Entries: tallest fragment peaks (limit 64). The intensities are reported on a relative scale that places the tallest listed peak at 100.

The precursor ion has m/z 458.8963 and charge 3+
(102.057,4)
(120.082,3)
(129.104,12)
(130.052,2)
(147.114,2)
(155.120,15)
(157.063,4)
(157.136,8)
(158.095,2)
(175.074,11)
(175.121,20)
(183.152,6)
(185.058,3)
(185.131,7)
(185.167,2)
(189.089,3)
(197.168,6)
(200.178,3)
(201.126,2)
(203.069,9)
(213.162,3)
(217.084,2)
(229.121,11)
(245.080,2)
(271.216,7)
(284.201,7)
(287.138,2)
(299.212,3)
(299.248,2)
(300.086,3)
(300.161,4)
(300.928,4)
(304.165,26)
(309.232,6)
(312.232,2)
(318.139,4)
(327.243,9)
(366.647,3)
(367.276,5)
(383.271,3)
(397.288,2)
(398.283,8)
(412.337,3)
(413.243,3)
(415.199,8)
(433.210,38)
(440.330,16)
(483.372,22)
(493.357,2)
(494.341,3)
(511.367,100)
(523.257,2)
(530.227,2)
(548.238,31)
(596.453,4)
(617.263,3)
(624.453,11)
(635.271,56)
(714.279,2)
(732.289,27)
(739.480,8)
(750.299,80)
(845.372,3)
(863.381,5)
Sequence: SEIHEVEEGFAK
ID confidence: 90%
Modifications: none; Molecular formula: C60H91N15O22; Precursor mass error: +15.1 ppm; Cleavages seen: 3 of 11; Observed mass: 1373.667 Da; Order taken from the database: S1-E2, H4-A11
Matched peaks:
| m/z | ion |
|---|---|
| 147.11 | y1 |
| 523.26 | y9++ |
| 217.08 | b2 |
| 129.10 | y1-H2O |
| 201.13 | y2-NH3 |
| 189.09 | a2 |
| 120.08 | F immonium |

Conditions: Experimental condition: material: bacterial cells; medium: meat simulation medium; time: exponential growth phase. For digestion, trypsin was used. Acquisition: HCD on Q Exactive HF-X.